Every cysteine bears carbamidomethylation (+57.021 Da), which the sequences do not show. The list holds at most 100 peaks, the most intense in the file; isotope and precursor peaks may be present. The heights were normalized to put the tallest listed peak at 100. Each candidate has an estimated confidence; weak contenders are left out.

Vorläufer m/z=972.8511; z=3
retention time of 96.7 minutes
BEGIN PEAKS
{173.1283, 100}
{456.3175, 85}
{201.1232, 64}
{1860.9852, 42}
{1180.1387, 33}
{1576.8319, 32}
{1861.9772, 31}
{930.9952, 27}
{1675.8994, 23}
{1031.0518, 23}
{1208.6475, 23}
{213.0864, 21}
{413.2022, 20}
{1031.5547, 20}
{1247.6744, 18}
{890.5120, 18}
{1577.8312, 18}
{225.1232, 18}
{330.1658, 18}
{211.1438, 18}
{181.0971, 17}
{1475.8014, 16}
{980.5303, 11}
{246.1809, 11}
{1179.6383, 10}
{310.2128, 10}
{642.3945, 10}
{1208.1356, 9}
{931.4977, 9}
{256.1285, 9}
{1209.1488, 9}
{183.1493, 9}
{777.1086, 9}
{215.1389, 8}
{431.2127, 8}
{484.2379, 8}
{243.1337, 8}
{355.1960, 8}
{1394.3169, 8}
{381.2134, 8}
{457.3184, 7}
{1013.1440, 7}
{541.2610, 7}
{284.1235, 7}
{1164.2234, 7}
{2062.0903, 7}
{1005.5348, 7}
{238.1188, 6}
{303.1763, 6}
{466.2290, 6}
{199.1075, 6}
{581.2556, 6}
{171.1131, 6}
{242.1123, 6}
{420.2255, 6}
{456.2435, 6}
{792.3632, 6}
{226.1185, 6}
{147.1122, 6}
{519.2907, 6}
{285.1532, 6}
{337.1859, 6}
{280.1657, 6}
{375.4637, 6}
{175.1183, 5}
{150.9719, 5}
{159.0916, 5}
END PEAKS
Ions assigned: 147.1122 -> y1, 159.0916 -> imm W, 171.1131 -> int. PT-CO, 173.1283 -> a2, 181.0971 -> int. PT-H2O, 183.1493 -> int. PI-CO, 199.1075 -> int. PT, 201.1232 -> b2, 211.1438 -> int. PI, 215.1389 -> int. LE-CO, 225.1232 -> int. LE-H2O, 226.1185 -> int. AGP, 238.1188 -> int. GPT-H2O, 243.1337 -> int. LE, 246.1809 -> y2, 256.1285 -> int. GPT, 285.1532 -> int. VGQ, 310.2128 -> int. PIV, 330.1658 -> b3, 355.1960 -> int. GPTV, 413.2022 -> b4-H2O, 431.2127 -> b4, 456.3175 -> y4, 457.3184 -> y4 isotope, 484.2379 -> b5-H2O, 541.2610 -> b6-H2O, 642.3945 -> y5, 890.5120 -> y7, 930.9952 -> y16 2+, 931.4977 -> y16 2+ isotope, 980.5303 -> y17 2+, 1005.5348 -> y8, 1031.0518 -> y18 2+, 1031.5547 -> y18 2+ isotope, 1179.6383 -> y21 2+, 1247.6744 -> y10, 1576.8319 -> y13, 1577.8312 -> y13 isotope, 1675.8994 -> y14, 1860.9852 -> y16, 1861.9772 -> y16 isotope
Match: SLETAGPTVTVGQVTEVNKDTFWPIVK, 0.99
Share of listed intensity explained: 76% | Backbone bonds with an ion: 16 of 26 | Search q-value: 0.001 | Organism: Cajanus cajan | Observed mass: 2915.531 Da | Termini: one end was not made by the enzyme | Stretches of unproven order: S1-L2, A5-G6, P7-V9, G12-Q13, T15-V17, N18-K19, T21-F22, P24-I25

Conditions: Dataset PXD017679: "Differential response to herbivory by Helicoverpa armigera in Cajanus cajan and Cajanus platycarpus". The sample under study is from Cajanus cajan. Conditions of this sample: material: leaf. Digestion enzyme: trypsin. Acquisition was done on Q Exactive HF.